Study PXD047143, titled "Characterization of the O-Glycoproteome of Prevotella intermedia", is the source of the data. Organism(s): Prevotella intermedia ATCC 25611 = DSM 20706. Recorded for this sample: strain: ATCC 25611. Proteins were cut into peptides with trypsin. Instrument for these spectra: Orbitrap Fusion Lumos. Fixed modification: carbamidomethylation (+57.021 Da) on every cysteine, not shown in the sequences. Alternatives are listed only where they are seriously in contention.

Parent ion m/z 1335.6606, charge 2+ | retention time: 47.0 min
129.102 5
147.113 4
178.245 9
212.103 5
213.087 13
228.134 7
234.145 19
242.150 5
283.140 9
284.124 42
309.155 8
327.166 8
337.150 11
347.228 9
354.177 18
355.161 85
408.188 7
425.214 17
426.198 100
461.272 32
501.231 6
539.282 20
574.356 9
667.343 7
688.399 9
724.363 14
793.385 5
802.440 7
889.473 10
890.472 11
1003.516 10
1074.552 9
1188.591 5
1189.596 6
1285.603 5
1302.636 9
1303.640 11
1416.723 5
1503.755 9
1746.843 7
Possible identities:
1. ANAAALQGSLDQS[Formyl]LNNANSNNINISK (prob. 0.15)
2. ANAAALQGS[Formyl]LDQSLNNANSNNINISK (prob. 0.15)
3. anything else (prob. 0.70)
The fragments leave the site open.
Fragment annotation under the best match:
y1 +K 147.113
y2 +S 234.145
y3 +I 347.228
y4 +N 461.272
y5 +I 574.356
y6 +N 688.399
y7 +N 802.440
y8 +S 889.473
y9 +N 1003.516
y10 +A 1074.552
y11 +N 1188.591
y12 +N 1302.636
y1-H2O 129.102
y12-NH3 1285.603
y8 13C 890.472
y11 13C 1189.596
y12 13C 1303.640